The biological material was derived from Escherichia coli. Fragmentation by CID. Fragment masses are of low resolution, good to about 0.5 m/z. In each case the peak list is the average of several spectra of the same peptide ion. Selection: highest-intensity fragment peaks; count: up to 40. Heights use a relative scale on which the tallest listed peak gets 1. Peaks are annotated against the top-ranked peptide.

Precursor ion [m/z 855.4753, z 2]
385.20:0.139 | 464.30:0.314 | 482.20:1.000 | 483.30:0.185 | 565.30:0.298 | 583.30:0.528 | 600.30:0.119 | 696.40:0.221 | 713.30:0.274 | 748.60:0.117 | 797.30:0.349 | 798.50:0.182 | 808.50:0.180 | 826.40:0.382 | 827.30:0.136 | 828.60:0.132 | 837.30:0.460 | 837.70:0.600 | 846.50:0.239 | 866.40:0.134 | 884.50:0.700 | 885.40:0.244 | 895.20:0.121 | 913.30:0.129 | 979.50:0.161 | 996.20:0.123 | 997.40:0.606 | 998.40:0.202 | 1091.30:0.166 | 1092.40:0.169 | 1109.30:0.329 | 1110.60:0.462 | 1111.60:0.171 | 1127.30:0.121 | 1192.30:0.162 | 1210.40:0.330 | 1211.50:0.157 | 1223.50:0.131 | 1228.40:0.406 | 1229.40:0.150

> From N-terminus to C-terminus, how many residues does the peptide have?
16 residues long.

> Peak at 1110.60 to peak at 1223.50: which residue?
The distance between the peaks is 112.90, which fits the residue mass of leucine or isoleucine (L/I), 113.08.

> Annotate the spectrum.
385.20 -> y3, 482.20 -> y4, 483.30 -> y4 M+1, 565.30 -> y5-H2O, 583.30 -> y5, 600.30 -> b6, 696.40 -> y6, 713.30 -> b7, 748.60 -> y14++, 797.30 -> y7, 808.50 -> b8-H2O, 826.40 -> b8, 827.30 -> b8 M+1, 846.50 -> precursor-H2O++, 866.40 -> y8-H2O, 884.50 -> y8, 885.40 -> y8 M+1, 913.30 -> b9, 979.50 -> y9-H2O, 997.40 -> y9, 998.40 -> y9 M+1, 1110.60 -> y10, 1111.60 -> y10 M+1, 1223.50 -> y11, 1228.40 -> b12, 1229.40 -> b12 M+1

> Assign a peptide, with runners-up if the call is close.
DVGSQLLLSTLTPHTK
Est. probability: 99%
Other candidates: n/a